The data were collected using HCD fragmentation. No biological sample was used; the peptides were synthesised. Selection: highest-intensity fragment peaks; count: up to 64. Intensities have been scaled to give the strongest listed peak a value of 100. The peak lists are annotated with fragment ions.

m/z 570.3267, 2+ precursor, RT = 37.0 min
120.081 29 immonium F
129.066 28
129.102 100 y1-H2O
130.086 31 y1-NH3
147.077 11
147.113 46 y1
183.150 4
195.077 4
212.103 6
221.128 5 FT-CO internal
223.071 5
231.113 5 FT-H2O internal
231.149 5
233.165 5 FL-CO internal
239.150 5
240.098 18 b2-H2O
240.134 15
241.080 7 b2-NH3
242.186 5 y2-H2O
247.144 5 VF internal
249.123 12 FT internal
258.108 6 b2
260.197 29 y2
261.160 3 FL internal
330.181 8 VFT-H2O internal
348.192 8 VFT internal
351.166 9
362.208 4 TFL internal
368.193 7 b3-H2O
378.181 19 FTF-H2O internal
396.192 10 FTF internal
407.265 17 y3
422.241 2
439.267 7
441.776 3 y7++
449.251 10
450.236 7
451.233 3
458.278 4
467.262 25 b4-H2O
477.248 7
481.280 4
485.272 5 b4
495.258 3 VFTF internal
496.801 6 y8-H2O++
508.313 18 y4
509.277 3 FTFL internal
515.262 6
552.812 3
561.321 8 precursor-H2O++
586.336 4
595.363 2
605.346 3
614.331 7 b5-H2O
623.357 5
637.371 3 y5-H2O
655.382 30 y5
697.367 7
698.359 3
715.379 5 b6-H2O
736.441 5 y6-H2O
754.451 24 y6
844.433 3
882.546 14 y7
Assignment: EQKVFTFLK
Confidence: 0.99
Calculated mass: 1138.6386 Da
Precursor error: +0.2 ppm
Share of listed intensity explained: 76%
Order not shown by the fragments: E1-Q2